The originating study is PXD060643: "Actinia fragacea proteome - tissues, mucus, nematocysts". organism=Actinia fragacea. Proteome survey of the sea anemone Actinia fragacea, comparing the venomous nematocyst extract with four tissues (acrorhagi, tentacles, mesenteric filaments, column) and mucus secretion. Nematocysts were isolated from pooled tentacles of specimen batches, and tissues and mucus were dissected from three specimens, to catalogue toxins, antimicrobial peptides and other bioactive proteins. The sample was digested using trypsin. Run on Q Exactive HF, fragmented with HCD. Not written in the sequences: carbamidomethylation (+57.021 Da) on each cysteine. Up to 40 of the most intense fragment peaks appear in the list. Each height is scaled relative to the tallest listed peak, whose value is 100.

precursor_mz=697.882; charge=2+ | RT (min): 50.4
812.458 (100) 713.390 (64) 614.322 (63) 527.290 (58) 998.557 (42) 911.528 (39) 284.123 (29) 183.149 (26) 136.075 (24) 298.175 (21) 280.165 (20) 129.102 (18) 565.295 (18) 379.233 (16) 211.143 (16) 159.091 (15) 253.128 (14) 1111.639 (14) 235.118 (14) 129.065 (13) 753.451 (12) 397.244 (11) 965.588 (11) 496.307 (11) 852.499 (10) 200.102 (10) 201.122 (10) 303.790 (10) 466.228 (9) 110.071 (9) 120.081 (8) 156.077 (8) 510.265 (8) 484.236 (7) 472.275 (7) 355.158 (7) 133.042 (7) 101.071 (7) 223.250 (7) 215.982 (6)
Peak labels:
mz,ion
183.149,PL-28 internal
201.122,LS internal
211.143,PL internal
280.165,PLS-18 internal
284.123,b3
298.175,PLS internal
397.244,PLSV internal
466.228,b5-18
484.236,b5
496.307,PLSVV internal
510.265,y5-17
527.290,y5
565.295,b6-18
614.322,y6
713.390,y7
812.458,y8
911.528,y9
998.557,y10
1111.639,y11
Putative peptide: DAPLSVVVSPPTGR
Posterior probability: 99%
Alternative assignments: none in contention
Modified residues: none
Bonds covered: 7 of 13
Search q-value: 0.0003
Protein match: Filamin-A-like (LOC116305872, A0A6P8IWE9)
Position in protein: 1356-1369
Observed mass: 1393.749 Da
Residues whose order the peaks leave open: D1-P3, P10-R14